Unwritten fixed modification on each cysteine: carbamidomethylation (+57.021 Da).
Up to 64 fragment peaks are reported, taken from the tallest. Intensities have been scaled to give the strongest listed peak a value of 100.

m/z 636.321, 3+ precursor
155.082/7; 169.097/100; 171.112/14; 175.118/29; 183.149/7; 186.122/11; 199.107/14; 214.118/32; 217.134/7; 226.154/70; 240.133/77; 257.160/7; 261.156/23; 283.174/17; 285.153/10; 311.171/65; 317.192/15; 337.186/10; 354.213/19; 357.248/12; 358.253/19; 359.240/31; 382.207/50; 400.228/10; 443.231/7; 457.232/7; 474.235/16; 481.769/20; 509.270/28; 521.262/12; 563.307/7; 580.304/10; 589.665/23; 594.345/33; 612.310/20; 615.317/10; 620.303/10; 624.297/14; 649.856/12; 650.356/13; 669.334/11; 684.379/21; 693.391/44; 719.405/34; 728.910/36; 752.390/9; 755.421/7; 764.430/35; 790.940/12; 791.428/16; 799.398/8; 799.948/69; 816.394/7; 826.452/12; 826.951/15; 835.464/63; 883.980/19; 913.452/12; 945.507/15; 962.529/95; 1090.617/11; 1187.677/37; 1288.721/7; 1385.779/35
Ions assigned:
mz,ion
719.41,y7
400.23,b3 +KRD
612.31,b5 +PN[Deamidated]
669.33,b6 +G
913.45,b8 +PF
457.23,b8^2+
521.26,b9^2+ +Q
Top candidate: KRDPN[Deamidated]GPFQM[Oxidation]PAYAAVK - 0.45
Measured neutral mass: 1905.941 Da

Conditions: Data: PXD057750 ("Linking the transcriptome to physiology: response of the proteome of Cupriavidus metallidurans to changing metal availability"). Source organism: Cupriavidus metallidurans CH34. Cupriavidus metallidurans CH34 and its plasmid-free derivative AE104 were challenged with a toxic metal mix or starved of metals with EDTA and compared with untreated controls. Label-free bottom-up proteomics measured the proteome changes after 3 hours (1.5 cell duplications), in soluble and membrane fractions. Conditions of this sample: medium: Tris-buffered mineral salt medium with sodium gluconate. Digested with trypsin. Acquired on Orbitrap Exploris 480 with HCD.